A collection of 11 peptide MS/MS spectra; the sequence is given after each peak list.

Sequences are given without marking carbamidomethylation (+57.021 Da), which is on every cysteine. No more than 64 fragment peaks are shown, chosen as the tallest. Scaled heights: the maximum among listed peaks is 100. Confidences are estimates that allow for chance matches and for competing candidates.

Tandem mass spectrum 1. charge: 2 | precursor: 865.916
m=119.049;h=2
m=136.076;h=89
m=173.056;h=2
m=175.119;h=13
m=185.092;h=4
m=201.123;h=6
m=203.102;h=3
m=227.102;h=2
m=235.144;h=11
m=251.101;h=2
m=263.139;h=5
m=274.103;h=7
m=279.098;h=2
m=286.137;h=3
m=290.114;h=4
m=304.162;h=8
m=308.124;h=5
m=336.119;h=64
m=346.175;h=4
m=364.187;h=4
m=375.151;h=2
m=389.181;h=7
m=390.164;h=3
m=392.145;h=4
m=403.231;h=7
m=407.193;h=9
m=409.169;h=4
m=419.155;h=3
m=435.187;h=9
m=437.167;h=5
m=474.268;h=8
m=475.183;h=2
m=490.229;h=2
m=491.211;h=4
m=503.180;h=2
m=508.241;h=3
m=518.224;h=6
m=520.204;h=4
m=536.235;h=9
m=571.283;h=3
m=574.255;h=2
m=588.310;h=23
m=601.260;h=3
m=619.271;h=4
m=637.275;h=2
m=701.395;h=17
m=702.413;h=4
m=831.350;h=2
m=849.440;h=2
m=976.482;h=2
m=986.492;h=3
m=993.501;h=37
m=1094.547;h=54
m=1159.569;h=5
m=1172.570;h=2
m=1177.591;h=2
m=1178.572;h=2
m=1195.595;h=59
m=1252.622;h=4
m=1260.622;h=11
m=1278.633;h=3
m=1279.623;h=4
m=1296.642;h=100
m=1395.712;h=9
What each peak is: imm(Y) 136.076, b2 173.056, y1 175.119, internal TT-H2O 185.092, internal VT 201.123, internal TT 203.102, internal YV-CO 235.144, internal DY-CO 251.101, internal YV 263.139, internal DY 279.098, y2 304.162, a3 308.124, b3 336.119, internal YVT-H2O 346.175, internal YVT 364.187, y3 403.231, a4 407.193, b4 435.187, y4 474.268, a5 508.241, b5-H2O 518.224, b5 536.235, y5-NH3 571.283, y5 588.310, b6-H2O 619.271, y6 701.395, y8-NH3 976.482, y8 993.501, y9 1094.547, y10-H2O 1177.591, y10-NH3 1178.572, y10 1195.595, y11-H2O 1278.633, y11-NH3 1279.623, y11 1296.642, y12 1395.712
Interpretation: GDYVTTTEYLNAVER
Confidence: 0.99

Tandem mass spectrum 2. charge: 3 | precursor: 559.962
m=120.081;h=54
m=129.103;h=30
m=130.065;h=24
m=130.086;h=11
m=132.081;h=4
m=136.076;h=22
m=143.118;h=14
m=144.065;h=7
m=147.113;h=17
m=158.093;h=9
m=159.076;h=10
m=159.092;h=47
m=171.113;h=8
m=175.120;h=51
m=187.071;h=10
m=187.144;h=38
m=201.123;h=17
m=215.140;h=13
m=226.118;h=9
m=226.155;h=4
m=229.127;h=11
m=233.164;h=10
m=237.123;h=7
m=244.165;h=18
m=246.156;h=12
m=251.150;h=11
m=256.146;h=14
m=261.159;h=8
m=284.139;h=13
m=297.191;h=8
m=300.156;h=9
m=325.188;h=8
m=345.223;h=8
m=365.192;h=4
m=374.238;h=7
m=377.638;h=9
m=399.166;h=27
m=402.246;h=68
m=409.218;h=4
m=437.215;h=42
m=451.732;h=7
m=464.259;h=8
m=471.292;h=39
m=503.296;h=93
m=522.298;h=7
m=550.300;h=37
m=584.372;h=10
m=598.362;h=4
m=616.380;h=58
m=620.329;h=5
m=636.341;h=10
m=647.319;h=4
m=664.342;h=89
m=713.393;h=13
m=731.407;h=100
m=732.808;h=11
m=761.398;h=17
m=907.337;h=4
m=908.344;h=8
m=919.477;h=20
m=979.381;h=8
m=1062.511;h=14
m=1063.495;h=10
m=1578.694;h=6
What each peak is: internal VA-CO 143.118, y1-NH3 158.093, a2 159.076, imm(W) 159.092, internal VA 171.113, y1 175.120, b2 187.071, internal LT-CO 187.144, internal LT 215.140, y2-NH3 229.127, y2 246.156, internal IH 251.150, internal PW-CO 256.146, internal PW 284.139, b3 300.156, internal INP 325.188, y3 345.223, internal HIN 365.192, internal PWD 399.166, y4 402.246, a4 409.218, b4 437.215, y5 503.296, b5 550.300, y6-H2O 598.362, y6 616.380, b6-NH3 647.319, b6 664.342, y7-H2O 713.393, y7 731.407, b7 761.398, b9 1062.511
Interpretation: DAIHINPWDLTGVAR
Confidence: 0.99

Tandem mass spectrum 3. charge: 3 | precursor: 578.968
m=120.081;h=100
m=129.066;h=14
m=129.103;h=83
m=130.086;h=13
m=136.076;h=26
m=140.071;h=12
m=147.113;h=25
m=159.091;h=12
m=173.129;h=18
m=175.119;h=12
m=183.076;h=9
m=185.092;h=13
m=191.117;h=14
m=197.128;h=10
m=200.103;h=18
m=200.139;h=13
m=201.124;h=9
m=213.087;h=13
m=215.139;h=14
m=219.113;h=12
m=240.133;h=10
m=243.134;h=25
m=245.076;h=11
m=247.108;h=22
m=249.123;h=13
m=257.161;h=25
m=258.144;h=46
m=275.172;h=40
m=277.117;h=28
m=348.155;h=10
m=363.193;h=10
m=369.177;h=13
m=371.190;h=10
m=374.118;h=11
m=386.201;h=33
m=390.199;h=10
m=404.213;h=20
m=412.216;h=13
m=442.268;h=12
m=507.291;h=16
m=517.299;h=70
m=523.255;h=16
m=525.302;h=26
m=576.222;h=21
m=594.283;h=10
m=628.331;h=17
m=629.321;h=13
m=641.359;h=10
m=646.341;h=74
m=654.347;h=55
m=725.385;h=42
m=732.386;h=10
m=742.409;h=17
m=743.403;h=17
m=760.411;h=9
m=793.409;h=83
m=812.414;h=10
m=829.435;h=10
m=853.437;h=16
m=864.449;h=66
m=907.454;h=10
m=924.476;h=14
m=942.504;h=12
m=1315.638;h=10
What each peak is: imm(F) 120.081, y1-H2O 129.103, y1-NH3 130.086, y1 147.113, internal AF-CO 191.117, internal AQ 200.103, internal AK 200.139, b2-H2O 213.087, internal LE-CO 215.139, internal AF 219.113, internal LE 243.134, internal FE-CO 249.123, y2-H2O 257.161, y2-NH3 258.144, y2 275.172, internal FE 277.117, internal AFE 348.155, b7-H2O(2+) 363.193, internal LEQ 371.190, y3-H2O 386.201, y3 404.213, b4-H2O 412.216, internal AKLE 442.268, y4 517.299, b5-H2O 525.302, y5-H2O 628.331, y5-NH3 629.321, y5 646.341, b6-H2O 654.347, b7-H2O 725.385, b7 743.403, y6 793.409, b8-H2O 853.437, y7 864.449, b9-H2O 924.476
Interpretation: ETAKLEAQAFELEQK
Confidence: 0.99

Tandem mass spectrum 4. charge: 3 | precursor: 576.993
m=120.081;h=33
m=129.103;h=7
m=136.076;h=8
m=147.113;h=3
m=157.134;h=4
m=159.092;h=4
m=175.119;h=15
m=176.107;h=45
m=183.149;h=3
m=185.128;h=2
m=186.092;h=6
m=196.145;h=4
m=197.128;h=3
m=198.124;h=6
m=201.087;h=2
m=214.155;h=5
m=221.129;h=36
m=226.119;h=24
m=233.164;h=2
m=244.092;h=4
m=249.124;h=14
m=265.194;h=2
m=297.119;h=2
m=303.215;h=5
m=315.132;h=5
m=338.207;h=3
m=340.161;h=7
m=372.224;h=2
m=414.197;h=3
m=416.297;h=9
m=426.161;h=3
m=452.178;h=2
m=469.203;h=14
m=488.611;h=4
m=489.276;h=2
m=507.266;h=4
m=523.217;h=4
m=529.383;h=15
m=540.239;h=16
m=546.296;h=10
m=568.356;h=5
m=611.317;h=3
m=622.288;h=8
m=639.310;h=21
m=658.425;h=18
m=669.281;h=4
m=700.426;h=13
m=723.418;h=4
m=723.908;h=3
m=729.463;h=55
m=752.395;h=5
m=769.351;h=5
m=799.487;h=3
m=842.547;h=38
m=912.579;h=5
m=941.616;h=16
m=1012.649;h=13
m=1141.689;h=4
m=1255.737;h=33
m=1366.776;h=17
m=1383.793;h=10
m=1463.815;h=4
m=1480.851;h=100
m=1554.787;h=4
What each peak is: imm(F) 120.081, internal IA-CO 157.134, y1 175.119, internal IA 185.128, internal PQ-CO 198.124, internal EA 201.087, a2 221.129, internal PQ 226.119, internal NE 244.092, b2 249.124, y4(2+) 265.194, internal NEA-H2O 297.119, y2 303.215, internal NEA 315.132, internal PQN 340.161, internal NEAV 414.197, y3 416.297, internal PQNE 469.203, y4 529.383, internal PQNEA 540.239, internal PQNEAV 639.310, y5 658.425, y6 729.463, y7 842.547, y8 941.616, y9 1012.649, y10 1141.689, y11 1255.737, y12-NH3 1366.776, y12 1383.793, y13-NH3 1463.815, y13 1480.851
Interpretation: FTPQNEAVIAELLKR
Confidence: 0.99

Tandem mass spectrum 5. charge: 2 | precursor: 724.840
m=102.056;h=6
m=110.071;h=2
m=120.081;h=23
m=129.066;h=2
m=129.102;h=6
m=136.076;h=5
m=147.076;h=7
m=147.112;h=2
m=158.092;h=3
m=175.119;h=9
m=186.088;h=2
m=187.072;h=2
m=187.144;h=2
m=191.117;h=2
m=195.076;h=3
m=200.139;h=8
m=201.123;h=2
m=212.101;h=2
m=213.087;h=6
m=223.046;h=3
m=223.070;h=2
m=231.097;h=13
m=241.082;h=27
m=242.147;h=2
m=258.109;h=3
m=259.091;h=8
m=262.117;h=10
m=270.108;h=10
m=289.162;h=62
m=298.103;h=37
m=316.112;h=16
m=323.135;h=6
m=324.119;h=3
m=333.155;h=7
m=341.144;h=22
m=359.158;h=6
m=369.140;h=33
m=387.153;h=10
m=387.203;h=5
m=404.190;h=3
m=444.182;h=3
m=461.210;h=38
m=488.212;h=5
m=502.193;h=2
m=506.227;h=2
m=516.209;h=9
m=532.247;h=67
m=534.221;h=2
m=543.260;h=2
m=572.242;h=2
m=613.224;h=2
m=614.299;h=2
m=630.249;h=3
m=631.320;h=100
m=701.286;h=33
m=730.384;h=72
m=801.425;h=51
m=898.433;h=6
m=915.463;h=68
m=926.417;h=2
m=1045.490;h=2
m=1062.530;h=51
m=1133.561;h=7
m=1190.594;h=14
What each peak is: a1 102.056, imm(F) 120.081, internal GA 129.066, y1-NH3 158.092, y1 175.119, internal NA 186.088, internal EG 187.072, a2 231.097, b2-H2O 241.082, internal EGA 258.109, b2 259.091, internal FN 262.117, y3 289.162, b3-H2O 298.103, b3 316.112, internal AFN 333.155, a4 359.158, b4-H2O 369.140, b4 387.153, y4 404.190, y5-NH3 444.182, y5 461.210, a5 506.227, b5-H2O 516.209, y6 532.247, b5 534.221, y7-NH3 614.299, b6-H2O 630.249, y7 631.320, b7-H2O 701.286, y8 730.384, y9 801.425, y10-NH3 898.433, y10 915.463, b11 1045.490, y11 1062.530, y12 1133.561, y13 1190.594
Interpretation: EEGAFNAVVAGDGGR
Confidence: 0.99

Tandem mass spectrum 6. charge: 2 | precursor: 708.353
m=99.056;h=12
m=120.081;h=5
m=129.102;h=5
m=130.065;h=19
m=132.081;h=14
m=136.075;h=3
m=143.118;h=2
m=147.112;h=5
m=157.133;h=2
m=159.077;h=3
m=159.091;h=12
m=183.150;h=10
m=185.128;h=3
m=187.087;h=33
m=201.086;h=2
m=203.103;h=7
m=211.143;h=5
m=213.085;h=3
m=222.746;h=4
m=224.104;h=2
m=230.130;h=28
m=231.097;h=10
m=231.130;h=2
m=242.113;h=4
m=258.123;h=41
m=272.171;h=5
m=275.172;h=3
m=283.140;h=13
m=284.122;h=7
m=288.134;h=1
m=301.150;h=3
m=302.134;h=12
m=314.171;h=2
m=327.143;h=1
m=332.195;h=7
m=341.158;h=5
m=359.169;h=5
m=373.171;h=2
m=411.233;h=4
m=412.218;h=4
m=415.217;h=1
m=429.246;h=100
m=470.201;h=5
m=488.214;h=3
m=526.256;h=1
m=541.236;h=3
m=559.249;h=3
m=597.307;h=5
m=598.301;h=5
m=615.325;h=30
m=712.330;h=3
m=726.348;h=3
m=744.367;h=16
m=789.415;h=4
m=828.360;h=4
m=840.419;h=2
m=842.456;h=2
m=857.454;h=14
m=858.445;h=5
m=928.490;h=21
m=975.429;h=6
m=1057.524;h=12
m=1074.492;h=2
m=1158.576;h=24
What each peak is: y1-H2O 129.102, y1 147.112, internal AL-CO 157.133, imm(W) 159.091, internal AL 185.128, internal EA 201.086, internal TE-CO 203.103, internal TE-H2O 213.085, a2 230.130, internal TE 231.097, a2 M+1 231.130, b2 258.123, y2 275.172, internal PGQ 283.140, internal TEA-H2O 284.122, internal WT 288.134, internal TEA 302.134, internal EAL 314.171, y3 332.195, b3-H2O 341.158, b3 359.169, y4-H2O 411.233, y4-NH3 412.218, internal TEAL 415.217, y4 429.246, b4-H2O 470.201, b4 488.214, b5-H2O 541.236, b5 559.249, y5-NH3 598.301, y5 615.325, y6-H2O 726.348, y6 744.367, y7-NH3 840.419, y7 857.454, y8 928.490, y9 1057.524, y10 1158.576
Interpretation: AWTEALEWPGQK
Confidence: 0.99

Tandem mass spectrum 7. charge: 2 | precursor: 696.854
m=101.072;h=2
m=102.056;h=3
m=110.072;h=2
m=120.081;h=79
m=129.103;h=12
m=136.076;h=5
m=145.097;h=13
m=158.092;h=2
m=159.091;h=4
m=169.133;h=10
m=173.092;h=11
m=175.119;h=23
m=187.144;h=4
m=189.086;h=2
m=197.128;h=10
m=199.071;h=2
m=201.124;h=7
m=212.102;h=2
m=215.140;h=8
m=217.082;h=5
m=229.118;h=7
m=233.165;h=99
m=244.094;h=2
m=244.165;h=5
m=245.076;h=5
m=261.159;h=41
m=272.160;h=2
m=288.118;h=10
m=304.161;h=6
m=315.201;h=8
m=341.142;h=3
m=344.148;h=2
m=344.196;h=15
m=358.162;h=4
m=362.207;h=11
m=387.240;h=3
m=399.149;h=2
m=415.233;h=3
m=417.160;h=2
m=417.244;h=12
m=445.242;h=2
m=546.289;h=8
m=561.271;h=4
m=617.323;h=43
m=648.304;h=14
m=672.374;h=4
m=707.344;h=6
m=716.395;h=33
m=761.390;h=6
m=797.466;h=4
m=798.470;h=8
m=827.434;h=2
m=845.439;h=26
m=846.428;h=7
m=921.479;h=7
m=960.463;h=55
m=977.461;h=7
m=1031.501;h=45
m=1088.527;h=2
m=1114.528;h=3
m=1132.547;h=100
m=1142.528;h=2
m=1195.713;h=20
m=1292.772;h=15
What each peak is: imm(E) 102.056, imm(F) 120.081, internal TA-CO 145.097, y1-NH3 158.092, internal TA 173.092, y1 175.119, internal LT-CO 187.144, internal LT-H2O 197.128, internal EV-CO 201.124, internal LT 215.140, internal DE-CO 217.082, internal EV 229.118, a2 233.165, internal DE 245.076, b2 261.159, internal TAD 288.118, y2 304.161, internal DEV 344.148, b3-H2O 344.196, b3 362.207, b4-H2O 415.233, internal TADE 417.160, y3 417.244, y4 546.289, y5 617.323, y6 716.395, y7 845.439, y8 960.463, y9 1031.501, y10-H2O 1114.528, y10 1132.547
Interpretation: FLTADEVAEIER
Confidence: 0.99

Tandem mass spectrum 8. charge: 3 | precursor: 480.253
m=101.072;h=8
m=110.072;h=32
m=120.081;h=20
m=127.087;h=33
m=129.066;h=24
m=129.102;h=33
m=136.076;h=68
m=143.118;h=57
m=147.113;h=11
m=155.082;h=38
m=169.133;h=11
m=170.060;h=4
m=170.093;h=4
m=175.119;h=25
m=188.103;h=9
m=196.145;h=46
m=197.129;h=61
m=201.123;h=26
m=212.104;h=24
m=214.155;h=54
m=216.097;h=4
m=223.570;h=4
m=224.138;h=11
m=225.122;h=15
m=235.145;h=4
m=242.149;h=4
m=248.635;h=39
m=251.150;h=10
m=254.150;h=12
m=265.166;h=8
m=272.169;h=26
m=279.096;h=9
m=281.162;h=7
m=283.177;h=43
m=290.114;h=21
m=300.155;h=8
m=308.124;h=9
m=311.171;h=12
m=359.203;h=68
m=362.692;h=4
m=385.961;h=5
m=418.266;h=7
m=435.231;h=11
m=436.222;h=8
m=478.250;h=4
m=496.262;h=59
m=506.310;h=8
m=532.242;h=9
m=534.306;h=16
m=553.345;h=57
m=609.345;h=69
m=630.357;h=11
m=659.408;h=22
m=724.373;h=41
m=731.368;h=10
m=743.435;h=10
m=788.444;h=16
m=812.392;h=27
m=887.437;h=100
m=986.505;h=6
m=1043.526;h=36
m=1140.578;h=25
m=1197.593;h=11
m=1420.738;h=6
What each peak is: a1 101.072, imm(H) 110.072, internal GP-CO 127.087, imm(Y) 136.076, internal GP 155.082, y1 175.119, internal GPG 212.104, a2 214.155, b2-H2O 224.138, b2-NH3 225.122, b2 242.149, y4(2+) 248.635, internal IH 251.150, internal PGV 254.150, y2 272.169, internal YD 279.096, b3-H2O 281.162, internal GPGV 311.171, y3 359.203, y6(2+) 362.692, b5-H2O 435.231, b5-NH3 436.222, y4-H2O 478.250, y4 496.262, internal PGVYD 532.242, b6-H2O 534.306, y5 609.345, y6 724.373, b8-H2O 812.392, y7 887.437, y8 986.505, y9 1043.526, y10 1140.578, y11 1197.593
Interpretation: QIGPGVYDIHSPR
Confidence: 0.99

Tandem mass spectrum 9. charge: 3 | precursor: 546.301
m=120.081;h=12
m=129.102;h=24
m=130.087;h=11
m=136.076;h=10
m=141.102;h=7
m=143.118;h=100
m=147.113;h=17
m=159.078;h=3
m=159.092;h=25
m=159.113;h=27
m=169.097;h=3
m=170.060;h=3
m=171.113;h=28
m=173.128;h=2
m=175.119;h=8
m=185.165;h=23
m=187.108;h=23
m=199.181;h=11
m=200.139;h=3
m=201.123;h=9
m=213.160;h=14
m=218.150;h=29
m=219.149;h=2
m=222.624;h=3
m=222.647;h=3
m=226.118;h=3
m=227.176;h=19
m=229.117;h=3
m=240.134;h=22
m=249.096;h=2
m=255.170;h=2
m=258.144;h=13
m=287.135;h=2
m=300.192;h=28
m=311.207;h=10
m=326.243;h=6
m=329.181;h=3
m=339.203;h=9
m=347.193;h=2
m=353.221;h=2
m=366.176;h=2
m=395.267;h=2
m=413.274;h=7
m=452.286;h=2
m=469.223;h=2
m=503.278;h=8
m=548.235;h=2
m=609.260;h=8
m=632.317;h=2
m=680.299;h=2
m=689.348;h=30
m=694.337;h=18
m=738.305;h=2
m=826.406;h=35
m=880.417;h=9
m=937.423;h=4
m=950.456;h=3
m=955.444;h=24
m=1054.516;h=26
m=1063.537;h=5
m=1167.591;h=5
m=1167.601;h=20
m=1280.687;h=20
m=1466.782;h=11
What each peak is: y1-H2O 129.102, y1-NH3 130.087, a2 143.118, y1 147.113, internal SV-CO 159.113, internal SV-H2O 169.097, b2 171.113, internal VL-CO 185.165, internal SV 187.108, internal LL-CO 199.181, y2-H2O 200.139, y2-NH3 201.123, internal VL 213.160, y2 218.150, internal LL 227.176, internal VE 229.117, b3-H2O 240.134, b3 258.144, internal LSV 300.192, internal VLL 326.243, y3-H2O 329.181, b4-H2O 339.203, y3 347.193, internal VEH 366.176, internal LSVL 413.274, b5-H2O 452.286, y9-H2O(2+) 469.223, y5 503.278, y7 689.348, y8 826.406, y9 955.444, y10 1054.516, y11 1167.601, y12 1280.687, y14 1466.782
Interpretation: GLSVLLVEHGEGVEAK
Confidence: 0.99

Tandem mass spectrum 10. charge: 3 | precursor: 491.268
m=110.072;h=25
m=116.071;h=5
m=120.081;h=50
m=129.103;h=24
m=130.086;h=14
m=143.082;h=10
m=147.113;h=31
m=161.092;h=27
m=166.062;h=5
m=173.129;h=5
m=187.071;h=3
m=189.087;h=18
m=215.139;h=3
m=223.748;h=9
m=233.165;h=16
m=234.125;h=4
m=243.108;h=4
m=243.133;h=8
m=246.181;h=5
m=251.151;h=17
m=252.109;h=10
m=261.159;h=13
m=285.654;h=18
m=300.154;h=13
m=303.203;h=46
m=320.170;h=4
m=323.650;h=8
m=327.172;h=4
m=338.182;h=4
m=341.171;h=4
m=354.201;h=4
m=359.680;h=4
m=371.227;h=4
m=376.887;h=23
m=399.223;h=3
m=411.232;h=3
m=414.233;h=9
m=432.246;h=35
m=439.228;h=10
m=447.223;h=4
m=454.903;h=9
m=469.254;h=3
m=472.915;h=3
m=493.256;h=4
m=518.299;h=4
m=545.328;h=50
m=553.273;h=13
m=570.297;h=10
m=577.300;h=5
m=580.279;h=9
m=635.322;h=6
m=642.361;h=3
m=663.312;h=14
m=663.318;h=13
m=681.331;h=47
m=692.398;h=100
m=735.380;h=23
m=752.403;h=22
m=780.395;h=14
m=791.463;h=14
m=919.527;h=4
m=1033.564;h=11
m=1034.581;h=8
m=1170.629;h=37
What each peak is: imm(H) 110.072, imm(F) 120.081, y1-H2O 129.103, y1-NH3 130.086, y1 147.113, a2 161.092, internal EG 187.071, b2 189.087, internal LE-CO 215.139, internal FL-CO 233.165, internal NQ 243.108, internal LE 243.133, y2 246.181, internal LH 251.151, internal HN 252.109, internal FL 261.159, internal LEG 300.154, y3 303.203, internal SLH-H2O 320.170, internal SLH 338.182, b6(2+) 341.171, internal LEGV 399.223, a4 411.232, y4-H2O 414.233, y4 432.246, b4 439.228, internal FLEG 447.223, internal LHNQ 493.256, y5 545.328, b5 553.273, y10-NH3(2+) 577.300, y11(2+) 642.361, b6-H2O 663.318, b6 681.331, y6 692.398, a7 752.403, b7 780.395, y7 791.463, y8 919.527, y9 1033.564, y10 1170.629
Interpretation: TSLHNQVFLEGVK
Confidence: 0.99

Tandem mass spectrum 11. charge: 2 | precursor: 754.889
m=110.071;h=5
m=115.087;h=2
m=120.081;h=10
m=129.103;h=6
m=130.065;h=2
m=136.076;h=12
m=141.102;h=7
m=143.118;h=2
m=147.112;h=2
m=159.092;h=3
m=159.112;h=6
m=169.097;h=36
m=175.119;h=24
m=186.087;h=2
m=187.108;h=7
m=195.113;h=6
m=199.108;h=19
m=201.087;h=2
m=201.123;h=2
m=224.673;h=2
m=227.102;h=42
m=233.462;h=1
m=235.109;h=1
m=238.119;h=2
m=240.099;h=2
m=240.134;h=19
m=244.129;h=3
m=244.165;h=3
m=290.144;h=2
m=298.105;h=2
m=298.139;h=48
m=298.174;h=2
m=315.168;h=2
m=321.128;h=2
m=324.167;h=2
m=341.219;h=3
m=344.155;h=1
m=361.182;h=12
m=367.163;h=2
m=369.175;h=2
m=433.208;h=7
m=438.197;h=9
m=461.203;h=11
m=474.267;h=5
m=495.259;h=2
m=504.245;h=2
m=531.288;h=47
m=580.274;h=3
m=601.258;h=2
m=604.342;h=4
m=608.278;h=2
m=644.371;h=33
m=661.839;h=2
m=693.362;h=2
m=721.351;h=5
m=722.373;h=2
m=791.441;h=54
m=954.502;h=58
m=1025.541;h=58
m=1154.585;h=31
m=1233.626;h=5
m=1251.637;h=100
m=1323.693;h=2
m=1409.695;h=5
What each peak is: imm(F) 120.081, imm(Y) 136.076, a2 159.112, b2-H2O 169.097, y1 175.119, b2 187.108, internal PE-CO 199.108, internal EA 201.087, internal PE 227.102, internal AY 235.109, b3-H2O 240.134, y2 290.144, internal APE 298.139, y3-NH3 344.155, y3 361.182, internal APEA 369.175, internal PEAY 461.203, y4 474.267, internal AYFL 495.259, y5 531.288, y6 644.371, y12(2+) 661.839, internal PEAYFL 721.351, y7 791.441, y8 954.502, y9 1025.541, y10 1154.585, y11-H2O 1233.626, y11 1251.637, y13 1409.695
Interpretation: VSAPEAYFLGIADR
Confidence: 0.99

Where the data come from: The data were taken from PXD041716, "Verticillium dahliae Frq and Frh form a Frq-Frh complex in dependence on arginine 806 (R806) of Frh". Sample organism: Verticillium dahliae JR2. The proteins had been digested by trypsin. The mass spectrometer used for acquisition was Q Exactive HF. Multiply charged fragments may be listed at their singly charged m/z, since the data were charge-deconvoluted.